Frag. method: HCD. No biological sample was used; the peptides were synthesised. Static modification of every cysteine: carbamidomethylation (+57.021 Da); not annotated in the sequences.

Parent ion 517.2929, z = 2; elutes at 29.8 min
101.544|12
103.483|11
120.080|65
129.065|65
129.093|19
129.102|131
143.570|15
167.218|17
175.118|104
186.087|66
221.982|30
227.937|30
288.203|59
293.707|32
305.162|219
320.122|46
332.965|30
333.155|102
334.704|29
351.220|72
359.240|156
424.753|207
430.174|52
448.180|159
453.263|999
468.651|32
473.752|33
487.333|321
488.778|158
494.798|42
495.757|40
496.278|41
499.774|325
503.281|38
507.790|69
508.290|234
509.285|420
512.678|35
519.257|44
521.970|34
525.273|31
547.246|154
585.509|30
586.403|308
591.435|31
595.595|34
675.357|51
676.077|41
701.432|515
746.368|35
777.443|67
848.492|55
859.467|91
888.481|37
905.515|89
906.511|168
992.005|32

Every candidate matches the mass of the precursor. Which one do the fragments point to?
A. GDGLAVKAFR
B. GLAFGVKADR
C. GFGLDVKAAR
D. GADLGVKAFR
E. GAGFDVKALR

Choose E, GAGFDVKALR.

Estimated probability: 99%
Interpreted peaks: y1+ +R (175.12), y2+ +L (288.20), y3+ +A (359.24), y4+ +K (487.33), y5+ +V (586.40), y5++ (293.71), y6+ +D (701.43), y6++ (351.22), y7+ +F (848.49), y7++ (424.75), y8+ +G (905.52), y8++ (453.26), y9++ +A (488.78), b2+ +GA (129.07), b3+ +G (186.09), b4+ +F (333.16), b5+ +D (448.18), b6+ +V (547.25), b9+ +KAL (859.47), y8-NH3+ (888.48), b5-H2O+ (430.17), a4+ (305.16), a6+ (519.26), precursor-H2O++ (508.29), internal-GFD (320.12), immonium F (120.08)